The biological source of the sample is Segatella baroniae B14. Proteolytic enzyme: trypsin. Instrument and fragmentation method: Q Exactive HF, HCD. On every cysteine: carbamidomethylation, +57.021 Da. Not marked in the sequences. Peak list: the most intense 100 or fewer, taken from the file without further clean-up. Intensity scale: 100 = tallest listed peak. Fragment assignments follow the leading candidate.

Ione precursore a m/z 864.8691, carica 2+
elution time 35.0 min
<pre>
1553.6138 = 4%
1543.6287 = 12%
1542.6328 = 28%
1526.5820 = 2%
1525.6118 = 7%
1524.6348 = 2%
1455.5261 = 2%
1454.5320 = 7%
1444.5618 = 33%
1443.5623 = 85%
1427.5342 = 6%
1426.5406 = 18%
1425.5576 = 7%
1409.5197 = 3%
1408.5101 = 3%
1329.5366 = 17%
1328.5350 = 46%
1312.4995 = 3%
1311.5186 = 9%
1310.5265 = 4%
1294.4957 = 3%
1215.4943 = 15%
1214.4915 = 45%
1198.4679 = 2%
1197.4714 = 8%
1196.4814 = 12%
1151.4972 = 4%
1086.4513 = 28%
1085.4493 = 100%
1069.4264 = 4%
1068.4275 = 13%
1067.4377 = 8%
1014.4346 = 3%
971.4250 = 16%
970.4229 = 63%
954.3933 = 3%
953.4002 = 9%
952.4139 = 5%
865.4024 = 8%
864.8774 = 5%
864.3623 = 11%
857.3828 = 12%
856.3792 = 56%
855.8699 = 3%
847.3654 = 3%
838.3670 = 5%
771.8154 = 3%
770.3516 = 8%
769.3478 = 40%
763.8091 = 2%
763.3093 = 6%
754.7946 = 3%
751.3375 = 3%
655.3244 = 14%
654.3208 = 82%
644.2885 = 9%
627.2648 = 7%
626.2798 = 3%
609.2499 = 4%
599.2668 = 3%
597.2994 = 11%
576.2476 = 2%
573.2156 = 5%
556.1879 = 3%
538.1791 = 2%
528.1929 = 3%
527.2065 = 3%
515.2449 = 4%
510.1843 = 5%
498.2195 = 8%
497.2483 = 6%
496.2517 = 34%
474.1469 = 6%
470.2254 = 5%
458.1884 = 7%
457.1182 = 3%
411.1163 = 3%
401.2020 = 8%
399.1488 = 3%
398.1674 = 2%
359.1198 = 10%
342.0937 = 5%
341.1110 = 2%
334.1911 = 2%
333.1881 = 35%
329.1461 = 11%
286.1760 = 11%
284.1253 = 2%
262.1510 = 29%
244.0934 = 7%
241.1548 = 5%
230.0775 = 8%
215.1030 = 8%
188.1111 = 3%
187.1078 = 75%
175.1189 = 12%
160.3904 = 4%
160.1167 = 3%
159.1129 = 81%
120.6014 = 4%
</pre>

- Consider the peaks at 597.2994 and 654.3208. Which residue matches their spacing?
  With a residue mass of 57.0215, glycine (G) matches the gap of 57.0214.

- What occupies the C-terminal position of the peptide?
  R, arginine.

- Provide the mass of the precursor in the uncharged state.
  1727.724 Da, which is the difference m/z − 1.00728 multiplied by 2.

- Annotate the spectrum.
  m/z 159.1129: a2
m/z 160.1167: a2 iso1
m/z 175.1189: y1
m/z 187.1078: b2
m/z 188.1111: b2 iso1
m/z 215.1030: internal VD
m/z 230.0775: internal DN
m/z 244.0934: internal NE
m/z 262.1510: y2
m/z 286.1760: b3
m/z 329.1461: internal VDN
m/z 333.1881: y3
m/z 334.1911: y3 iso1
m/z 341.1110: internal DNE-H2O
m/z 359.1198: internal DNE
m/z 401.2020: b4
m/z 458.1884: internal VDNE
m/z 474.1469: internal DNED
m/z 496.2517: y4
m/z 498.2195: b5-NH3
m/z 515.2449: b5
m/z 597.2994: y5
m/z 626.2798: b6-H2O
m/z 627.2648: b6-NH3
m/z 644.2885: b6
m/z 654.3208: y6
m/z 655.3244: y6 iso1
m/z 751.3375: y7-H2O
m/z 763.3093: y14-NH3 2+
m/z 763.8091: y14-NH3 2+ iso1
m/z 769.3478: y7
m/z 770.3516: y7 iso1
m/z 771.8154: y14 2+
m/z 838.3670: y8-H2O
m/z 855.8699: prec-H2O 2+
m/z 856.3792: y8
m/z 857.3828: y8 iso1
m/z 952.4139: y9-H2O
m/z 953.4002: y9-NH3
m/z 970.4229: y9
m/z 971.4250: y9 iso1
m/z 1067.4377: y10-H2O
m/z 1068.4275: y10-NH3
m/z 1069.4264: y10-NH3 iso1
m/z 1085.4493: y10
m/z 1086.4513: y10 iso1
m/z 1196.4814: y11-H2O
m/z 1214.4915: y11
m/z 1215.4943: y11 iso1
m/z 1310.5265: y12-H2O
m/z 1311.5186: y12-NH3
m/z 1328.5350: y12
m/z 1329.5366: y12 iso1
m/z 1425.5576: y13-H2O
m/z 1426.5406: y13-NH3
m/z 1427.5342: y13-NH3 iso1
m/z 1443.5623: y13
m/z 1444.5618: y13 iso1
m/z 1525.6118: y14-NH3
m/z 1542.6328: y14
m/z 1543.6287: y14 iso1

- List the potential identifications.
  SVVDNEDNSDGTYASR - 99%

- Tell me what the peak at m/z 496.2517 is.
  That peak, m/z 496.2517, is y4: the last 4 residues (YASR), charge 1+.

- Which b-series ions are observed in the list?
  b2, b3, b4, b5 and b6.

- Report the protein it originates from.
  Putative lipoprotein (PBR_0387, D8DV15), residues 407 to 422.